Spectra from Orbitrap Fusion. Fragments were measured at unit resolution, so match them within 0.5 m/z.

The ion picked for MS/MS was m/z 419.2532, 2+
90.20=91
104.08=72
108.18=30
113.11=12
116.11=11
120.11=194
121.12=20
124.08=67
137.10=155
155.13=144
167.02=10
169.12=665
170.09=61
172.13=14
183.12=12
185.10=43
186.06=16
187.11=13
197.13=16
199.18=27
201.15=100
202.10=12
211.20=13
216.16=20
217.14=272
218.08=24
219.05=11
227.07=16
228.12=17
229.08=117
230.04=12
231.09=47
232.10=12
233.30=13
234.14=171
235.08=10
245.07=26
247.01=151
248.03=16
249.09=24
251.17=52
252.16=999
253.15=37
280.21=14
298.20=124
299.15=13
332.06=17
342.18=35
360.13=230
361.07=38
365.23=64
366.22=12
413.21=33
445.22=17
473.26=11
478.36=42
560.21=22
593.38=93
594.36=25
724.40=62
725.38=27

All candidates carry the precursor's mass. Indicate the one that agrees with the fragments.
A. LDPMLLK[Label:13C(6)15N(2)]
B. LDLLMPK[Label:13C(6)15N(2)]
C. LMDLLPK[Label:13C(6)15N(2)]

Candidate C: LMDLLPK[Label:13C(6)15N(2)].

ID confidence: firm
Interpreted peaks:
imm. M: 104.08
y1-18: 137.10
y1: 155.13
a2: 217.14
y2-18: 234.14
b2: 245.07
y2: 252.16
b3-18: 342.18
b3: 360.13
b3 isotope: 361.07
y3: 365.23
y3 isotope: 366.22
y4: 478.36
y5: 593.38
y5 isotope: 594.36
y6: 724.40
y6 isotope: 725.38